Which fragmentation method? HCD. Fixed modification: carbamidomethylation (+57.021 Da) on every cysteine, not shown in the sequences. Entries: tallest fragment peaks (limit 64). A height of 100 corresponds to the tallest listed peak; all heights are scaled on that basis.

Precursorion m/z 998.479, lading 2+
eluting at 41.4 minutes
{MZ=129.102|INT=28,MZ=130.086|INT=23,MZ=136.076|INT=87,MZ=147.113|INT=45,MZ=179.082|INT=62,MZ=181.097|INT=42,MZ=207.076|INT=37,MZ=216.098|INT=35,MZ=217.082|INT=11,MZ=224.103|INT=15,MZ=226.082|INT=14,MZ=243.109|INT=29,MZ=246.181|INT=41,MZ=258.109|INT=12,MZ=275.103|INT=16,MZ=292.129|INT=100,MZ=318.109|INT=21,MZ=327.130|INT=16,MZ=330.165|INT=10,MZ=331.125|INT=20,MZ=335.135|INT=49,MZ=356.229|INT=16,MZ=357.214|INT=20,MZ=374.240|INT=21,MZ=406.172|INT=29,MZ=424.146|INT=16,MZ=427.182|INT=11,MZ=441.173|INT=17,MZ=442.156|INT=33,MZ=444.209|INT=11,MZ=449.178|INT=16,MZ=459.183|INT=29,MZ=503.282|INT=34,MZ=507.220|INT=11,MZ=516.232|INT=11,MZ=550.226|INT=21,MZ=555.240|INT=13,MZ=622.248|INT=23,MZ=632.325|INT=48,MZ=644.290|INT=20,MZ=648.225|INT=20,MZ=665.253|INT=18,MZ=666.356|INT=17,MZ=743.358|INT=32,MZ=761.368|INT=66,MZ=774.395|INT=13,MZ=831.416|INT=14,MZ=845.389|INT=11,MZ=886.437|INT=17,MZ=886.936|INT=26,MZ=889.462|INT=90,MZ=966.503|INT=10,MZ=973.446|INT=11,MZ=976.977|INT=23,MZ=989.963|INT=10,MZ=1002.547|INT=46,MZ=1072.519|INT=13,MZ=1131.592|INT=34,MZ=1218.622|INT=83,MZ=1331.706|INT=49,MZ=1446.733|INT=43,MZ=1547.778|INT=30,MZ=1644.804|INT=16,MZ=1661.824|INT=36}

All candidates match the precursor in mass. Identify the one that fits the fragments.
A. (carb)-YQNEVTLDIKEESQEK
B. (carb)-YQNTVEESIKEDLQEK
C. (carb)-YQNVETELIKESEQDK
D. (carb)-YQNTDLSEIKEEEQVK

(carb)-YQNTDLSEIKEEEQVK (D). Matched b and y ion counts: 9 for A, 15 for B, 9 for C and 22 for D.

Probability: 99%
Annotation: y1 = 147.11; y2 = 246.18; y3 = 374.24; y4 = 503.28; y5 = 632.33; y6 = 761.37; y7 = 889.46; y8 = 1002.55; y9 = 1131.59; y10 = 1218.62; y11 = 1331.71; y11²⁺ = 666.36; y12 = 1446.73; y13 = 1547.78; y13²⁺ = 774.40; y14 = 1661.82; y14²⁺ = 831.42; b1 = 207.08; b2 = 335.14; b3 = 449.18; b4 = 550.23; b5 = 665.25; y1-H2O = 129.10; y1-NH3 = 130.09; y3-H2O = 356.23; y3-NH3 = 357.21; y6-H2O = 743.36; y14-NH3 = 1644.80; y15-H2O²⁺ = 886.44; y15-NH3²⁺ = 886.94; b2-NH3 = 318.11; b5-NH3 = 648.23; a1 = 179.08; precursor-NH3²⁺ = 989.96; NT internal = 216.10; TD internal = 217.08; QN internal = 243.11; EQ internal = 258.11; TDL internal = 330.17; NTD internal = 331.13; NTDL internal = 444.21; QNTD internal = 459.18; KEEE internal = 516.23; imm(Y) = 136.08